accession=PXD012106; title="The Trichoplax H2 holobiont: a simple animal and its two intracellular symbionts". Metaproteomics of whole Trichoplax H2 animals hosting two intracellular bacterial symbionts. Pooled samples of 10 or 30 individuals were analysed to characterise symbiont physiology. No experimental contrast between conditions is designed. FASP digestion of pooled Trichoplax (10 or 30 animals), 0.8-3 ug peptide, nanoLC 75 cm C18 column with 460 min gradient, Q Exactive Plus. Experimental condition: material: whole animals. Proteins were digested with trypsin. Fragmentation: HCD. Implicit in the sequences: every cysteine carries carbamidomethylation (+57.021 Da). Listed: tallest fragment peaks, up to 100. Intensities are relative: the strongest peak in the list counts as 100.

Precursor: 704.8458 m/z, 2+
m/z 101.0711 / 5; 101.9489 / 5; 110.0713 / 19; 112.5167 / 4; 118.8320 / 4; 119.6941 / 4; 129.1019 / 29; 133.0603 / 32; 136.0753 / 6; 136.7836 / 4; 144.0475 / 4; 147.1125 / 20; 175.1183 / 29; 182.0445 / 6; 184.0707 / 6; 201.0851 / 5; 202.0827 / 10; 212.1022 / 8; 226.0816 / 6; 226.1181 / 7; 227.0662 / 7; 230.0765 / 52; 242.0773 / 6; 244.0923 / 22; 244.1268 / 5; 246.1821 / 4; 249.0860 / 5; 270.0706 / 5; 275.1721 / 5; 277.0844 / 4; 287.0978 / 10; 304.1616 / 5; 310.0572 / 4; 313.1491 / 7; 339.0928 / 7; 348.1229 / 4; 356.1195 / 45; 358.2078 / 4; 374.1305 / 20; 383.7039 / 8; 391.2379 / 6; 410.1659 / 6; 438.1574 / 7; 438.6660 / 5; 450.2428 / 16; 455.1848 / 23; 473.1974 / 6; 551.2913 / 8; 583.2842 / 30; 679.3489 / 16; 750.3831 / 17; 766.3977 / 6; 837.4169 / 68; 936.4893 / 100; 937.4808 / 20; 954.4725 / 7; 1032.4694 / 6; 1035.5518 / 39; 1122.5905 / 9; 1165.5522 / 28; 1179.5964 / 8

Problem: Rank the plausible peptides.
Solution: NDGSVVSAQTGAFR
Confidence: firm

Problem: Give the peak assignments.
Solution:
m/z 101.0711: imm. Q
m/z 175.1183: y1
m/z 202.0827: a2
m/z 226.1181: int. GSV-H2O
m/z 230.0765: b2
m/z 244.1268: int. GSV
m/z 270.0706: b3-NH3
m/z 287.0978: b3
m/z 356.1195: b4-H2O
m/z 374.1305: b4
m/z 450.2428: y4
m/z 455.1848: b5-H2O
m/z 473.1974: b5
m/z 551.2913: y5
m/z 679.3489: y6
m/z 750.3831: y7
m/z 837.4169: y8
m/z 936.4893: y9
m/z 1035.5518: y10
m/z 1122.5905: y11
m/z 1179.5964: y12

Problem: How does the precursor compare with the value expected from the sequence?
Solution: Theory gives m/z 704.8444; the error is then +2.0 ppm.

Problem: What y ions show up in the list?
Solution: y1, y4, y5, y6, y7, y8, y9, y10, y11 and y12.